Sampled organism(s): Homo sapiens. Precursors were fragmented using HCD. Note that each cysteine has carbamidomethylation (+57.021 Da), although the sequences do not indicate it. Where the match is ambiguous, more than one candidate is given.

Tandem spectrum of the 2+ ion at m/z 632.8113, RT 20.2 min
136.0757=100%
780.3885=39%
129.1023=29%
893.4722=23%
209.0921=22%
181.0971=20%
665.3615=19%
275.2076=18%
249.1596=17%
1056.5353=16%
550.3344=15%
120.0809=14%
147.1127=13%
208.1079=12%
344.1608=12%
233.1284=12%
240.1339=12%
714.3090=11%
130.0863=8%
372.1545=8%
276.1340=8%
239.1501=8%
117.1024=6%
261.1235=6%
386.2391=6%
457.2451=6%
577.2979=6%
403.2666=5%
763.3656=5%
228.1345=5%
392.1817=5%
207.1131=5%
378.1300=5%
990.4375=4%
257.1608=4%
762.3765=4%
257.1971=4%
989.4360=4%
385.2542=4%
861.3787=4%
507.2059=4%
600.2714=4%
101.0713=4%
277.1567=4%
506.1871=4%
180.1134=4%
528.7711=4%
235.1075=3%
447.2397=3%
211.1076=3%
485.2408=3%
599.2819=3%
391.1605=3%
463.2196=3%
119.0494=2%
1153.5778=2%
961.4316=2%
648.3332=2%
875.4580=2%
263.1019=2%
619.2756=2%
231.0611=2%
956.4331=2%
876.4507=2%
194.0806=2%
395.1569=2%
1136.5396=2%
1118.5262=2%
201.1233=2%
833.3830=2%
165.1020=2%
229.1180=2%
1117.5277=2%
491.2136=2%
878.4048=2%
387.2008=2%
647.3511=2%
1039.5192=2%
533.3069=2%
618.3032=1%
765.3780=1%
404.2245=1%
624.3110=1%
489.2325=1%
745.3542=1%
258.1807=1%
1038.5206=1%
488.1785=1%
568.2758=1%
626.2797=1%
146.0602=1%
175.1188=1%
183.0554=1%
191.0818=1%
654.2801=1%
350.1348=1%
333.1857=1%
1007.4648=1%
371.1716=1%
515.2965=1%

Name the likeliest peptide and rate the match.
[Gln->pyro-Glu]-QPYLDDFQKK (prob. 0.99)

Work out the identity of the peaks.
147.1127 -> y1, 275.2076 -> y2, 403.2666 -> y3, 550.3344 -> y4, 665.3615 -> y5, 333.1857 -> y5^2, 780.3885 -> y6, 893.4722 -> y7, 447.2397 -> y7^2, 1056.5353 -> y8, 528.7711 -> y8^2, 1153.5778 -> y9, 577.2979 -> y9^2, 209.0921 -> b2, 372.1545 -> b3, 485.2408 -> b4, 600.2714 -> b5, 129.1023 -> y1-H2O, 130.0863 -> y1-NH3, 257.1971 -> y2-H2O, 258.1807 -> y2-NH3, 385.2542 -> y3-H2O, 386.2391 -> y3-NH3, 533.3069 -> y4-NH3, 647.3511 -> y5-H2O, 648.3332 -> y5-NH3, 762.3765 -> y6-H2O, 763.3656 -> y6-NH3, 875.4580 -> y7-H2O, 876.4507 -> y7-NH3, 1038.5206 -> y8-H2O, 191.0818 -> b2-H2O, 181.0971 -> a2, 344.1608 -> a3, 457.2451 -> a4, 201.1233 -> internal-LD-CO, 229.1180 -> internal-LD, 231.0611 -> internal-DD, 233.1284 -> internal-PY-CO, 235.1075 -> internal-DF-CO, 249.1596 -> internal-YL-CO, 257.1608 -> internal-QK, 261.1235 -> internal-PY, 263.1019 -> internal-DF, 276.1340 -> internal-FQ, 277.1567 -> internal-YL, 378.1300 -> internal-DDF, 391.1605 -> internal-DFQ, 392.1817 -> internal-YLD, 489.2325 -> internal-PYLD, 491.2136 -> internal-LDDF, 506.1871 -> internal-DDFQ, 507.2059 -> internal-YLDD, 101.0713 -> imm. Q, 120.0809 -> imm. F, 136.0757 -> imm. Y, 1039.5192 -> y8-H2O 13C

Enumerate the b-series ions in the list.
b2, b3, b4 and b5.

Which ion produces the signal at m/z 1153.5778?
Peak at m/z 1153.5778, assigned y9: the last 9 residues (PYLDDFQKK), charge 1+.

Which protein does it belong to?
Apolipoprotein A-I (APOA1, P02647), residues 122 to 131.